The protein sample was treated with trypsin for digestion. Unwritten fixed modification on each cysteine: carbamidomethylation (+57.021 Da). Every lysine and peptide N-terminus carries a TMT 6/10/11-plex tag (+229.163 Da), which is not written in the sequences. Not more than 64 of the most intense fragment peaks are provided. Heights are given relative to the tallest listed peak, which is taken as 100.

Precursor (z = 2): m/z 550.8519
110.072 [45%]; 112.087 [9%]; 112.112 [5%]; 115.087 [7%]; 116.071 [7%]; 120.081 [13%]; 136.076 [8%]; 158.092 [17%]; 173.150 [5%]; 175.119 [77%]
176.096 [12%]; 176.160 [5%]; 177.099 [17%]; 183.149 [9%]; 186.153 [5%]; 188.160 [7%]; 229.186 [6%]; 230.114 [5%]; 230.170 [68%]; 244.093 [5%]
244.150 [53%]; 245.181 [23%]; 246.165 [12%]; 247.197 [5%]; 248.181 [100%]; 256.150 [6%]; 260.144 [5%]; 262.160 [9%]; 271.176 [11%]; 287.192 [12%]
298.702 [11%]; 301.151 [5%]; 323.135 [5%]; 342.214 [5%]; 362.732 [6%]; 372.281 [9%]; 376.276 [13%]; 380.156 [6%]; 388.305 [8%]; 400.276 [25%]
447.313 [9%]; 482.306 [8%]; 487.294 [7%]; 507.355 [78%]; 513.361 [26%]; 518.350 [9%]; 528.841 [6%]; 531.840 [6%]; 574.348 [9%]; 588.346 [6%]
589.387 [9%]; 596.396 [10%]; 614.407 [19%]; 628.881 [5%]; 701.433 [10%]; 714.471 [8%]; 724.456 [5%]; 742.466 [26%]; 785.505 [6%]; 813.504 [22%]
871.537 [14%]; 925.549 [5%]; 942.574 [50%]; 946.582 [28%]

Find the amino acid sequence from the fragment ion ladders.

In neutral form, the 2+ precursor at m/z 550.8519 has a mass of 1099.689 Da.

From a start of water plus a proton (19.018), the y ions read from the C-terminal end:
y1 175.119: +156.101 = R
y 487.294: +312.175 = a gap, not read here
y 588.346: +101.052 = T
y 701.433: +113.087 = L/I
The last y ion falls 399.26 short of MH+, which corresponds to perhaps A + V, or G + L/I, after taking off the terminal +229.16 (order unknown)

b ions read from the N-terminal end; the starting point is a proton (1.007):
b1 287.192: +286.185 = G with the terminal +229.16
b2 400.276: +113.084 = L/I
b3 513.361: +113.085 = L/I
b4 614.407: +101.046 = T
b5 742.466: +128.059 = Q
b6 813.504: +71.038 = A
Delta (MH+ - H2O - last b): 269.18 = perhaps L/I + R (order unknown)

Joining the ladders at b 813.504 and y 175.119: 113.08 = L/I

Peptide: GLLTQALR | calculated mass: 1099.692 Da. Caveat: nothing in these steps tells L from I.

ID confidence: secure
Fragment matches: 175.119 y1; 487.294 y4; 244.150 y4^2+; 588.346 y5; 701.433 y6; 287.192 b1; 400.276 b2; 513.361 b3; 614.407 b4; 742.466 b5; 813.504 b6; 158.092 y1-NH3; 271.176 y2-NH3; 342.214 y3-NH3; 596.396 b4-H2O; 724.456 b5-H2O; 372.281 a2; 714.471 a5; 785.505 a6; 301.151 int TQA; 112.087 R-NH3 immonium; 230.170 cleaved tag